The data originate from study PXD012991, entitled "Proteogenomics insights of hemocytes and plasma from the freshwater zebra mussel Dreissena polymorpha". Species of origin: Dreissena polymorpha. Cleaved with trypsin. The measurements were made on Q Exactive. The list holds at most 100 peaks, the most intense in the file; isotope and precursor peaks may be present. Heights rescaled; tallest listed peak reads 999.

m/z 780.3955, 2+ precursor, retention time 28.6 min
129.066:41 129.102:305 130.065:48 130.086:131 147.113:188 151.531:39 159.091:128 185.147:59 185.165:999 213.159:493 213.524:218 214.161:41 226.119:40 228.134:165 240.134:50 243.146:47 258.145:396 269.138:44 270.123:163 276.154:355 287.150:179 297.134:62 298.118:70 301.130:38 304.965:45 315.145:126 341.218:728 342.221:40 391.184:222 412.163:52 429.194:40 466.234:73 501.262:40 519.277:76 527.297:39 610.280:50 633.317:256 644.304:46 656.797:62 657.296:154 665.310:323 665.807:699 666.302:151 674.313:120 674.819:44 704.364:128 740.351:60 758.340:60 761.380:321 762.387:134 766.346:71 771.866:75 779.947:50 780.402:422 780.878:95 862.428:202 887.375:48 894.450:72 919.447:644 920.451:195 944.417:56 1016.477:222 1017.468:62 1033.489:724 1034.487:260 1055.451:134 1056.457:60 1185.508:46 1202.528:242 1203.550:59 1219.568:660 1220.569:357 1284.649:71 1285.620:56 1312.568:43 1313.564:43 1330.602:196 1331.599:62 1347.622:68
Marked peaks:
int. GA 129.066
y1-H2O 129.102
y1-NH3 130.086
y1 147.113
imm. W 159.091
a2 185.165
b2 213.159
b2 iso1 214.161
int. VQ 228.134
int. NK 243.146
y2-H2O 258.145
y2 276.154
int. QW-CO 287.150
int. WN 301.130
int. QW 315.145
b3 341.218
b3 iso1 342.221
y3 391.184
y4-H2O 501.262
y4 519.277
b4 527.297
y11^2 610.280
y5 633.317
y12-H2O^2 665.310
y12-NH3^2 665.807
y12^2 674.313
y12^2 iso1 674.819
y6 704.364
y7 761.380
y7 iso1 762.387
precursor-NH3^2 771.866
y8 862.428
y9 919.447
y9 iso1 920.451
y10-NH3 1016.477
y10 1033.489
y10 iso1 1034.487
y11-NH3 1202.528
y11 1219.568
y11 iso1 1220.569
b12 1284.649
y12-NH3 1330.602
y12-NH3 iso1 1331.599
y12 1347.622
Putative peptide: LVQWNGTGANKDEK
Assignment confidence: firm
Close rivals: none
Formula: C67H106N20O23 | Calculated mass: 1558.7740 Da | Mass error: +1.6 ppm | Intensity explained: 79% | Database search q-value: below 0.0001 | Observed mass: 1558.776 Da